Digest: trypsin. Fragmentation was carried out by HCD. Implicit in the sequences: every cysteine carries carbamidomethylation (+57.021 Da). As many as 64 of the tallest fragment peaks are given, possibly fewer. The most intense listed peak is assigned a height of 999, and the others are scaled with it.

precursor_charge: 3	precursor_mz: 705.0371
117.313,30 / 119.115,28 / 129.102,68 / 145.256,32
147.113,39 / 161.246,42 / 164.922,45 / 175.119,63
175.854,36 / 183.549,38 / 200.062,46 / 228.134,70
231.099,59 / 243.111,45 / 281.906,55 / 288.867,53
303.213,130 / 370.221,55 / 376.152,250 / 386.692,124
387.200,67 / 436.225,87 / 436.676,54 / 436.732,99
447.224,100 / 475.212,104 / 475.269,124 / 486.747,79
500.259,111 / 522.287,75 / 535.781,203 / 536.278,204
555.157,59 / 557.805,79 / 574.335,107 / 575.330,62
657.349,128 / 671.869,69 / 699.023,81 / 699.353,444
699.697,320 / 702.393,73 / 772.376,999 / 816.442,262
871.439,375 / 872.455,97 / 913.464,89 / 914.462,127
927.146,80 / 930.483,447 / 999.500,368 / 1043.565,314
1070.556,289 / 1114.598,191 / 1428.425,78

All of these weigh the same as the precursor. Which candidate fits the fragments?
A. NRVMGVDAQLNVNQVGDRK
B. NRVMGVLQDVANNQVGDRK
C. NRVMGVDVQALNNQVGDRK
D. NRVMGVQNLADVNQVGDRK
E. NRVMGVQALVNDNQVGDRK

NRVMGVDVQALNNQVGDRK, option C. Match counts for b and y ions: 11 for A, 10 for B, 22 for C, 9 for D and 9 for E.

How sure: secure, 98%
Annotation:
y1-H2O 129.10
y1 147.11
VQ internal 228.13
NQ internal 243.11
y2 303.21
b3 370.22
b7++ 386.69
b8++ 436.23
y4 475.27
b9++ 500.26
y9++ 522.29
b10++ 535.78
b10++ isotope 536.28
y10++ 557.81
y5 574.34
b6 657.35
parent-H2O+++ 699.02
parent-NH3+++ 699.35
y6 702.39
b7 772.38
y7 816.44
b8 871.44
y16++ 872.46
y8-NH3 913.46
y8 930.48
b9 999.50
y9 1043.57
b10 1070.56
y10 1114.60